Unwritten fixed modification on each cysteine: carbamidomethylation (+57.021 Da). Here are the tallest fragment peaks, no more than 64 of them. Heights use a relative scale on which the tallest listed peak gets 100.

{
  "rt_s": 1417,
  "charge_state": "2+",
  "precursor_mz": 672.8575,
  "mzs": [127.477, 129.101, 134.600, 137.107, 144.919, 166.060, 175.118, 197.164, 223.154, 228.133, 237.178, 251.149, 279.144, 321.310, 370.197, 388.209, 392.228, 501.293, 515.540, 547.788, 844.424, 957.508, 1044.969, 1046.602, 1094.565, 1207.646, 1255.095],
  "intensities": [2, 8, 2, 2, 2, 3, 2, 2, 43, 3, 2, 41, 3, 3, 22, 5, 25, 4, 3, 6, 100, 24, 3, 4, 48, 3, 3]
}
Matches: {"HIHLPVQSGSNR": 0.90}
Formula: C57H93N21O17
Monoisotopic mass: 1343.7058 Da
Bonds covered: 5 of 11
Source protein: tRNA-2-methylthio-N(6)-dimethylallyladenosine synthase (miaB, A5FIU2)
Protein positions: 295-306
Protein's organism: Flavobacterium johnsoniae
Order taken from the database: P5-N11
Matched peaks: 175.12 y1, 223.15 a2, 228.13 internal VQ, 251.15 b2, 370.20 b3-H2O, 388.21 b3, 501.29 b4, 547.79 y10++, 844.42 y8, 957.51 y9, 1094.57 y10, 1207.65 y11

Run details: Sample origin: Flavobacterium johnsoniae UW101. Protein cleavage by trypsin. Recorded on Orbitrap Fusion Lumos.